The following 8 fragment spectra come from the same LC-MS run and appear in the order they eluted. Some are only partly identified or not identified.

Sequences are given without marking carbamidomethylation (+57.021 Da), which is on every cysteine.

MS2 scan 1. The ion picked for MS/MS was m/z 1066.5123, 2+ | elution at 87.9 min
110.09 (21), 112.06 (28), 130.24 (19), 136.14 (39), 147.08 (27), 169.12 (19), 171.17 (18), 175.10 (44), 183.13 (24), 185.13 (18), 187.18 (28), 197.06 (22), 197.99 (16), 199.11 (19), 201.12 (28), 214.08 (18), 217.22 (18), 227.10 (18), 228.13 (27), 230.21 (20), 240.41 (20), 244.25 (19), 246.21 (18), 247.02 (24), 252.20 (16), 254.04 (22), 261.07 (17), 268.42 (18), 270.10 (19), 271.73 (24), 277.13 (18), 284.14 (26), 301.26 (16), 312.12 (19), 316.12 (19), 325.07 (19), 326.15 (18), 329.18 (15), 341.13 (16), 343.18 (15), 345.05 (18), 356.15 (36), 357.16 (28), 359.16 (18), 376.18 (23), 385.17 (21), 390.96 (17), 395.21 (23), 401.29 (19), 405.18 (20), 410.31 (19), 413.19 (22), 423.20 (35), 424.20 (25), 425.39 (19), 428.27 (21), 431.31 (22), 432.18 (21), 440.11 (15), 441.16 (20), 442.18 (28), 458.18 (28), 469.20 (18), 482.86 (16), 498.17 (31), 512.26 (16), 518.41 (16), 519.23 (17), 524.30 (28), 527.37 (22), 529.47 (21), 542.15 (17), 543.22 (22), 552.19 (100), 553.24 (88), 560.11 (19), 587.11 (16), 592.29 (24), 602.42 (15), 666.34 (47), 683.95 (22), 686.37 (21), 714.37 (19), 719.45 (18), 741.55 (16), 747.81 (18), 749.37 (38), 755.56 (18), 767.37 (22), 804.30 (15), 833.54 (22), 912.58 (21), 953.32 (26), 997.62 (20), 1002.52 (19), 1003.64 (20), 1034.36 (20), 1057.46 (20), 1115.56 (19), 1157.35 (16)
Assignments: no ion series assigned
Call: unknown

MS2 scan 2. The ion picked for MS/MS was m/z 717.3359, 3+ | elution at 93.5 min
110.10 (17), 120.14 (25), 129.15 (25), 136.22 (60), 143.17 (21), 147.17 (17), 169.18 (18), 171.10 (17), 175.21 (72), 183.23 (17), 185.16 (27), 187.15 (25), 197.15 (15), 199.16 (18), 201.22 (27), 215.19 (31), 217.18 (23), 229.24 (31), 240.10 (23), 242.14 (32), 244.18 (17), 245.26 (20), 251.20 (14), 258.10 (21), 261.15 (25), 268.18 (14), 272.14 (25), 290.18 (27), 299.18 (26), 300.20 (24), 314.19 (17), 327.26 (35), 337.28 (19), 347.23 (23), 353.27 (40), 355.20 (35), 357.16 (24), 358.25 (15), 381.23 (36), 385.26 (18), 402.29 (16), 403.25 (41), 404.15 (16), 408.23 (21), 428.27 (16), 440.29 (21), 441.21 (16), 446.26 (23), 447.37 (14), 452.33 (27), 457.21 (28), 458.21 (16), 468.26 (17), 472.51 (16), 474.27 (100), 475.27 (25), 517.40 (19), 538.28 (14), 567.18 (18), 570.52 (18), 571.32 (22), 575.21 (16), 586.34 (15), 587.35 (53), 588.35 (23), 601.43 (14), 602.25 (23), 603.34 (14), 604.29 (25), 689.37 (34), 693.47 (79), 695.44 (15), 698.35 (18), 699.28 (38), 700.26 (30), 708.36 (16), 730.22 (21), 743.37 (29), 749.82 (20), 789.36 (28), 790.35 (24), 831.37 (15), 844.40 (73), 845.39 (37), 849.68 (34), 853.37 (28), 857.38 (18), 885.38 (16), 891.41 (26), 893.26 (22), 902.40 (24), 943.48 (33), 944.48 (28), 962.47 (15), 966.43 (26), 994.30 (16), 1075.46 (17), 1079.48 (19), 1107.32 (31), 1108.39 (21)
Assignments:
| m/z | ion |
|---|---|
| 175.21 | y1+ +R |
| 290.18 | y2+ +D |
| 403.25 | y3+ +I |
| 474.27 | y4+ +A |
| 587.35 | y5+ +L |
| 844.40 | y7+ +EQ |
| 943.48 | y8+ +V |
| 327.26 | b2+ +YY |
| 730.22 | b6+ |
| 893.26 | b7+ +Y |
| 1107.32 | b9+ +VD |
| 272.14 | y2-H2O+ |
| 385.26 | y3-H2O+ |
| 299.18 | a2+ |
| 136.22 | Imm-Y |
| 475.27 | y4+ isotope |
| 588.35 | y5+ isotope |
| 845.39 | y7+ isotope |
| 1108.39 | b9+ isotope |
Call: YYGGCEYVDVVEQLAIDR with an M+1 precursor (confidence 0.90)

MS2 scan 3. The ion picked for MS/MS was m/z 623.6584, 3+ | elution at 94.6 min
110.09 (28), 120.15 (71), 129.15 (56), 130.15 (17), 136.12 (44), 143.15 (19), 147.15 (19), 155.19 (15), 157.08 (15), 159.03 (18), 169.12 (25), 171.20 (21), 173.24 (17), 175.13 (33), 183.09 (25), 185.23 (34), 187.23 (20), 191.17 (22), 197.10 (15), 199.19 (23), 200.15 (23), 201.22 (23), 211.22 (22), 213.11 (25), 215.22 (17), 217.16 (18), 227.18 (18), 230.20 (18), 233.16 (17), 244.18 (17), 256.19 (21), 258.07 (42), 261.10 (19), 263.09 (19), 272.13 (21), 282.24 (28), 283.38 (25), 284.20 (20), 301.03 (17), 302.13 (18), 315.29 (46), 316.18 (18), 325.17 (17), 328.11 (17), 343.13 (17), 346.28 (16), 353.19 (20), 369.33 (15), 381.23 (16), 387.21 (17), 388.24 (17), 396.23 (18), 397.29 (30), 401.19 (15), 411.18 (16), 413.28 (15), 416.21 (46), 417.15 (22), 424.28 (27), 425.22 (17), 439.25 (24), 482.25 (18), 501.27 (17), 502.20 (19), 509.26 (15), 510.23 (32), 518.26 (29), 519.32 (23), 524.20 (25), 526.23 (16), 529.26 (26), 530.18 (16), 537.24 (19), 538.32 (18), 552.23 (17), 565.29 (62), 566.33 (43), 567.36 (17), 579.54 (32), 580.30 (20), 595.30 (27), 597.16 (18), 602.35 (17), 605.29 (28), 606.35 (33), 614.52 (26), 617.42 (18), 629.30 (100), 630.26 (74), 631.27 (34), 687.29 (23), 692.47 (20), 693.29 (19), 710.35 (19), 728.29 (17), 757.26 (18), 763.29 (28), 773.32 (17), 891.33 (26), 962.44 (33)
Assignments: no ion series assigned
Call: unidentified

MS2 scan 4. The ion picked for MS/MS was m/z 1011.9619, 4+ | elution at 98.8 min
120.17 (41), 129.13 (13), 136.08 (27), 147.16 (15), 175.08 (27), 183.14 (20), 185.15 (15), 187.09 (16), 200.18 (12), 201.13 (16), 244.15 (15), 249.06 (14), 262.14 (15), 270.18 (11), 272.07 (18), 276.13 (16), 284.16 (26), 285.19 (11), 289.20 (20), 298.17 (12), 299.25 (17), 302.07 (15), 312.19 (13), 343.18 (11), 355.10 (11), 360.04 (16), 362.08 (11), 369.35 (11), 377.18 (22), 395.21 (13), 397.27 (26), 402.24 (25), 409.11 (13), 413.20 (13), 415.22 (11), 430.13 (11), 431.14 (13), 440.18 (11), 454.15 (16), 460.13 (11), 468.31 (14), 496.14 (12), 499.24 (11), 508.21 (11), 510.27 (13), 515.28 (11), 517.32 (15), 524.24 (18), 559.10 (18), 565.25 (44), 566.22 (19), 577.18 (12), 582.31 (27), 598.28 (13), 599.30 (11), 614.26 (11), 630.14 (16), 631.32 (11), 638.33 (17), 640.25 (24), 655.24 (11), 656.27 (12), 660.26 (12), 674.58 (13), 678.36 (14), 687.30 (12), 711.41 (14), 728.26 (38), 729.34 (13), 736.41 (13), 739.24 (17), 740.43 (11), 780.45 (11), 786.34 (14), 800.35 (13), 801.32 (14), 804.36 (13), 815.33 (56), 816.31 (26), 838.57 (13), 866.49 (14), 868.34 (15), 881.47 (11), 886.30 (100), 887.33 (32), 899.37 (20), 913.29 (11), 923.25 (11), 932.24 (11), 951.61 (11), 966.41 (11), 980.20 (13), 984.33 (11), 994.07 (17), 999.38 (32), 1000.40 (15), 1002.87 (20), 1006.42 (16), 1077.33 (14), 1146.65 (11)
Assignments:
| m/z | ion |
|---|---|
| 175.08 | y1+ +R |
| 289.20 | y2+ +N |
| 402.24 | y3+ +I |
| 565.25 | y4+ +Y |
| 728.26 | y5+ +Y |
| 815.33 | y6+ +S |
| 886.30 | y7+ +A |
| 999.38 | y8+ +I |
| 201.13 | b2+ +EA |
| 302.07 | b3+ +T |
| 577.18 | b5+ +FQ |
| 272.07 | y2-NH3+ |
| 868.34 | y7-H2O+ |
| 431.14 | b4-H2O+ |
| 660.26 | b6-H2O+ |
| 120.17 | Imm-F |
| 136.08 | Imm-Y |
| 566.22 | y4+ isotope |
| 729.34 | y5+ isotope |
| 816.31 | y6+ isotope |
| 887.33 | y7+ isotope |
| 1000.40 | y8+ isotope |
Call: EATFQTTEPTRDEFPLGEAGDVMFNDM[Oxidation]IASYYINR (confidence 0.85) / EATFQTTEPTRDEFPLGEAGDVM[Oxidation]FNDMIASYYINR (confidence 0.05)
These differ only in where the modification sits.

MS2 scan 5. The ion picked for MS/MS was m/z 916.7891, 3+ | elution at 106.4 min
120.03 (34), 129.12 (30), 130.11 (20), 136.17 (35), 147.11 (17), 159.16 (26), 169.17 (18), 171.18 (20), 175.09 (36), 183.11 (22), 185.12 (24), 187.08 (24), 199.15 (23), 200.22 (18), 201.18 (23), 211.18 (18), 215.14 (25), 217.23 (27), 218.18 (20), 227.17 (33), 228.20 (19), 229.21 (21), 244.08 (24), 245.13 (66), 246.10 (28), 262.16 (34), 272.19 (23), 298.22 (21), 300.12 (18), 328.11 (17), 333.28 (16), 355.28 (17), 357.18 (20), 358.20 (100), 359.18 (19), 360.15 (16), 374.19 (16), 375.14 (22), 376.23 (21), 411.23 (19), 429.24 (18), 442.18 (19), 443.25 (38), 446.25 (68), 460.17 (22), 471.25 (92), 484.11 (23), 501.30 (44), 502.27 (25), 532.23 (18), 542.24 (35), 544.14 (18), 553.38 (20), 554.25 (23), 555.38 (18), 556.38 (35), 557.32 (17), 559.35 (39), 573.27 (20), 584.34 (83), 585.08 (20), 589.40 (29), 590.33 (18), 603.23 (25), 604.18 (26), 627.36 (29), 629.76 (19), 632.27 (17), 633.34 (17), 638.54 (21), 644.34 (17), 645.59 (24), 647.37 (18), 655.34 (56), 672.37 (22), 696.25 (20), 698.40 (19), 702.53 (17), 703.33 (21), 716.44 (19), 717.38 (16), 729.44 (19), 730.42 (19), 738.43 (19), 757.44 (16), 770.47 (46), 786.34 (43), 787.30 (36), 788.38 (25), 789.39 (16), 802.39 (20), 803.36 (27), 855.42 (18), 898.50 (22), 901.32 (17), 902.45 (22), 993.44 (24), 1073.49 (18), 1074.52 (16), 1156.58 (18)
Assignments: no ion series assigned
Call: not identified

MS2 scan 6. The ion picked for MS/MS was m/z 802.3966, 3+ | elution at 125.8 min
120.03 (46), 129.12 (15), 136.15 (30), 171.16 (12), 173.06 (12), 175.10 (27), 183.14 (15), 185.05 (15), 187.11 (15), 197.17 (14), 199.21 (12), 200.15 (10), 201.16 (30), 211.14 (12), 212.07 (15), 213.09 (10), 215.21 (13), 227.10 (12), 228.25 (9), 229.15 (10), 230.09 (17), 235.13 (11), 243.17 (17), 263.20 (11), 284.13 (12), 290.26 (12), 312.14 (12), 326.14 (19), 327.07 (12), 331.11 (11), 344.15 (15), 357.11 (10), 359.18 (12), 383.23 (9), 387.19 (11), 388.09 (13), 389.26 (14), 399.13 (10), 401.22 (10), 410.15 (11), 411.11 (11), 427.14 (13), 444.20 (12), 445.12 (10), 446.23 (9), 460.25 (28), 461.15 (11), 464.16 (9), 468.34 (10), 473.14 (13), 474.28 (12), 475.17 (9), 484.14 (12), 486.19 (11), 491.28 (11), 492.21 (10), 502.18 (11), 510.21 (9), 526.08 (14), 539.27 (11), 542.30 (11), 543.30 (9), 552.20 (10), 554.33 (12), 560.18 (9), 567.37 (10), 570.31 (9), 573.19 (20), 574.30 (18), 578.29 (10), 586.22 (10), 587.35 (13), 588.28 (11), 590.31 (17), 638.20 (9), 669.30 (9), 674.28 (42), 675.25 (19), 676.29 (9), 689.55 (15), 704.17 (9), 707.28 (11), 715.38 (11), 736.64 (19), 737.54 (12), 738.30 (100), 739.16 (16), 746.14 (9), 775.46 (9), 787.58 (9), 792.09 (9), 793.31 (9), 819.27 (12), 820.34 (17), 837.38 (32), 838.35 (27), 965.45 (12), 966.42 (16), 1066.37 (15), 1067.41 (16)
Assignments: no ion series assigned
Call: no confident match

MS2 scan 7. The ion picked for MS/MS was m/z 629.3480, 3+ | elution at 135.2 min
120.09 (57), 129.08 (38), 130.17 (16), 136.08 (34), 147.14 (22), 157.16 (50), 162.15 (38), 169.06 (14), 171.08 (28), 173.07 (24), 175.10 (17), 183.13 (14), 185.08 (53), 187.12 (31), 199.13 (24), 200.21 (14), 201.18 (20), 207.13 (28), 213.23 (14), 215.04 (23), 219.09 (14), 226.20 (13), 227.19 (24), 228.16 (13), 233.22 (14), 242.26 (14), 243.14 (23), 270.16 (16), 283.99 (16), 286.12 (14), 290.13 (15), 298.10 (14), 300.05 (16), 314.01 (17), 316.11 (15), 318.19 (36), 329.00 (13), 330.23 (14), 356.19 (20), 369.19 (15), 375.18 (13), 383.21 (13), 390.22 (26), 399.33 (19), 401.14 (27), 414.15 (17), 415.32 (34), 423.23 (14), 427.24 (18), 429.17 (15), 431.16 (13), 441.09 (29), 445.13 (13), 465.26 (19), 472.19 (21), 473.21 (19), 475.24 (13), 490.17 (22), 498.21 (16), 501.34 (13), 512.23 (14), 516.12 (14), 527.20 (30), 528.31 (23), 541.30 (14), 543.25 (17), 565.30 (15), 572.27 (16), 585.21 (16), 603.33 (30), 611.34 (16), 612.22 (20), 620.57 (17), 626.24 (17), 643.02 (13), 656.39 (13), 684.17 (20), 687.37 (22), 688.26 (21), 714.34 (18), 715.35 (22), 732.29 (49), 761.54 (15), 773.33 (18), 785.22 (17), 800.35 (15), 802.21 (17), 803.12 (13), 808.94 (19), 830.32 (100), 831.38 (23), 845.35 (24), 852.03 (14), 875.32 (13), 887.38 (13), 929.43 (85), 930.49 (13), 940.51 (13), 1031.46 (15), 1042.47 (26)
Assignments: no ion series assigned
Call: unidentified

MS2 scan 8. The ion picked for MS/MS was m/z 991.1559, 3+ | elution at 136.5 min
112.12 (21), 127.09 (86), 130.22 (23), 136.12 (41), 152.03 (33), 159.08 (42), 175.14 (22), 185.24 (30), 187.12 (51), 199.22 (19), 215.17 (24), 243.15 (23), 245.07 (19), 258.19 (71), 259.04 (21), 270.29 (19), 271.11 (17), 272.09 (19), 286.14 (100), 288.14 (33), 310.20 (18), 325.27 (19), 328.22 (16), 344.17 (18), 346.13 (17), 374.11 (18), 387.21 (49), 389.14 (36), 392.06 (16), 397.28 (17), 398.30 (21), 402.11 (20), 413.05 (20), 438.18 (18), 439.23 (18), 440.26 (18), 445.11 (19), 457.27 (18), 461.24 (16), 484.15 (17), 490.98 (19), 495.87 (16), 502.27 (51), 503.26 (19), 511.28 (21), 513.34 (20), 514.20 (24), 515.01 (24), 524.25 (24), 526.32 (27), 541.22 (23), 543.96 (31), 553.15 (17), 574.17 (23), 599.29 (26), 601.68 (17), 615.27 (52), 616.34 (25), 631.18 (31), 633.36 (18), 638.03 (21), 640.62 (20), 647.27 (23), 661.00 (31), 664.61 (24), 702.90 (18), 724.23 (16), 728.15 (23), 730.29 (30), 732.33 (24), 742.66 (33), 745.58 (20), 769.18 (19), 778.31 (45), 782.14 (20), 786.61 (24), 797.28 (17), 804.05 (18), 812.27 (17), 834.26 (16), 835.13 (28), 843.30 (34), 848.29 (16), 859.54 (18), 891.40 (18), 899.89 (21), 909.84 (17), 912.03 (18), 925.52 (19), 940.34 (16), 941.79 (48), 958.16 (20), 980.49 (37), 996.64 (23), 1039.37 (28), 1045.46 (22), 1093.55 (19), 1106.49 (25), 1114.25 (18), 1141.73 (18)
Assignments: no ion series assigned
Call: unknown

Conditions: Sample origin: Salmonella phage SPN3US. Experimental condition: material: cells; medium: M9CA medium with glucose. Protease: trypsin. The data come from Orbitrap Fusion Lumos. Low-resolution MS/MS; allow 0.5 m/z on fragment masses.